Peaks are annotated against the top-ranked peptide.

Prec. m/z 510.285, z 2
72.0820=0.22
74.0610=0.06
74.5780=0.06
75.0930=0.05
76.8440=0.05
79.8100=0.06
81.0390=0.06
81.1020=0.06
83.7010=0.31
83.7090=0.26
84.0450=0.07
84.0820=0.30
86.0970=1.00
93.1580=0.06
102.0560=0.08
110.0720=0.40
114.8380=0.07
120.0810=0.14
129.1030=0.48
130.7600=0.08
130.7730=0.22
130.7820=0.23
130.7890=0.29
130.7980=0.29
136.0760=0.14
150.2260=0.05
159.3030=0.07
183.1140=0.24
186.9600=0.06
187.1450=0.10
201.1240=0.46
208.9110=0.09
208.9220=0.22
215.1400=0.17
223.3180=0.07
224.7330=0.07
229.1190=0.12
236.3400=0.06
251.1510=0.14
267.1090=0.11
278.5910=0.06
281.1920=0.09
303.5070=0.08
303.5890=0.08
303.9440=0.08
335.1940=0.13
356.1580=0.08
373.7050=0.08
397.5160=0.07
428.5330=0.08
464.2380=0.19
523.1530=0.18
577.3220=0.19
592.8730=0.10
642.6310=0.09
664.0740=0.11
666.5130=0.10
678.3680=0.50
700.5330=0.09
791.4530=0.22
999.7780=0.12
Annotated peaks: 335.1940 (y3 +STK) | 464.2380 (y4 +E) | 577.3220 (y5 +I) | 678.3680 (y6 +T) | 791.4530 (y7 +I) | 229.1190 (b2 +EV) | 129.1030 (y1-H2O) | 102.0560 (a1) | 201.1240 (a2) | 72.0820 (imm V) | 74.0610 (imm T) | 84.0450 (imm E-H2O) | 84.0820 (imm K-NH3) | 86.0970 (imm L/I)
First choice: EVITIESTK - very high
Modified residues: none
Elemental formula: C44H78N10O17
Calculated mass: 1018.5546 Da
Precursor neutral mass: 1018.555 Da
Residues the ladder does not order: E1-V2, S7-K9

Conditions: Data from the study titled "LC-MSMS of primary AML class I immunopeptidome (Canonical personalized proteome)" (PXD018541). The sample was prepared from Homo sapiens. Conditions of this sample: material: leukemic blasts; clinical group: acute myeloid leukemia; extract: MHC class I peptides. Enzyme: none (no digestion step). Spectra were acquired on Q Exactive HF.